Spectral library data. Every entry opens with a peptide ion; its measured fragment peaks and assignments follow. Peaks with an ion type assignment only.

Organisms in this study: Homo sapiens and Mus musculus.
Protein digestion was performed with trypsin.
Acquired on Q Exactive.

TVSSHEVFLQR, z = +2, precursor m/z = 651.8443
101.071,8 Imm-Q
102.055,8 Imm-E
110.071,36 Imm-H
120.081,6 Imm-F
147.076,6 int(SS-CO)
157.061,4 int(SS-H2O)
159.113,8 int(VS-CO)
173.128,100 a2
175.071,6 int(SS)
175.119,34 y1
183.113,5 b2-H2O
187.108,7 int(VS)
201.123,44 b2
225.099,7 int(SH)
267.108,6 int(HE)
270.146,4 b3-H2O
288.155,8 b3
303.178,8 y2
312.131,4 int(SSH)
416.263,9 y3
441.170,7 int(SSHE)
464.753,45 y7++
484.252,8 a5
494.236,6 b5-H2O
508.270,19 y8++
512.246,7 b5
542.781,8 y9-H2O++
551.786,60 y9++
563.330,22 y4
601.321,11 y10++
641.290,10 b6
642.838,15 parent-H2O++
662.398,32 y5
740.359,7 b7
791.440,48 y6
887.423,4 b8
928.499,25 y7
1015.530,15 y8
1084.557,4 y9-H2O
1102.563,56 y9
1128.561,4 b10
Match confidence: 99%

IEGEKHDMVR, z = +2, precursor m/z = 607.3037
84.081,30 Imm-K-NH3
86.097,98 Imm-L/I
102.055,19 Imm-E
110.072,30 Imm-H
175.119,52 y1
215.140,45 a2
243.133,18 b2
393.204,13 y6++
477.235,14 y8-H2O++
486.239,90 y8++
520.256,15 y4
541.757,55 y9-H2O++
550.766,100 y9++
598.304,37 parent-H2O++
657.311,46 y5
785.417,23 y6
971.466,45 y8
1100.524,21 y9
Match confidence: 99%

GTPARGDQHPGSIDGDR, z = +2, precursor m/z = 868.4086
175.119,64 y1
347.167,80 y3
462.193,3 y4
483.272,4 b5
655.316,47 b7
772.342,5 b16-H2O++
780.862,4 y15-NH3++
781.354,8 b16++
783.374,5 b8
789.378,6 y15++
816.390,12 y8
859.407,79 parent-H2O++
859.903,100 parent-NH3++
920.436,11 b9
953.434,5 y9
1064.477,10 y10-NH3
1081.506,23 y10
1253.545,8 y12
1389.652,58 b14
1561.699,34 b16
Match confidence: 99%